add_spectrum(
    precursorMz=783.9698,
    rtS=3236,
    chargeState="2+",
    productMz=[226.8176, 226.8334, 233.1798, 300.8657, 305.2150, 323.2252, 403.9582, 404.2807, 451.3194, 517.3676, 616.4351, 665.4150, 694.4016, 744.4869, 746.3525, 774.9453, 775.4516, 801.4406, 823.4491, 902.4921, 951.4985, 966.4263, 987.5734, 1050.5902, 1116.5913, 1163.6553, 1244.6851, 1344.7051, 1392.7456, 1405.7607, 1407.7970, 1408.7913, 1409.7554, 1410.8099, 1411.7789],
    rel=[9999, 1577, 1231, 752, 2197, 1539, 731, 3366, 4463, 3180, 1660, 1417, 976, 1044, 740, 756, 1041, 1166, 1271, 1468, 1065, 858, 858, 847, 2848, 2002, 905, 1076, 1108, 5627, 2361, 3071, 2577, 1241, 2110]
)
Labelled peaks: 451.3194 = y1, 404.2807 = b1, 517.3676 = b2, 305.2150 = intact tag, 1163.6553 = y7, 616.4351 = b3, 823.4491 = y4, 951.4985 = y5, 744.4869 = b4, 775.4516 = precursor-NH3++, 694.4016 = y3, 987.5734 = b6, 1050.5902 = y6
Peptide: [TMTpro]-VLVQENEK[TMTpro]
Confidence: 0.99
PTMs: a TMTpro tag on the N-terminus and a TMTpro tag on K8
Molecular formula: C57[13C]14H121N13[15N]4O21
Cleavages seen: 7 of 7
From protein: SHSP domain-containing protein (Bd1268, Q6MNI6)
Location: 209-216
Organism: Bdellovibrio bacteriovorus
Stretches of unproven order: none

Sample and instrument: Organism: Bdellovibrio bacteriovorus HD100. The sample was digested using trypsin. Which instrument? Orbitrap Fusion Lumos.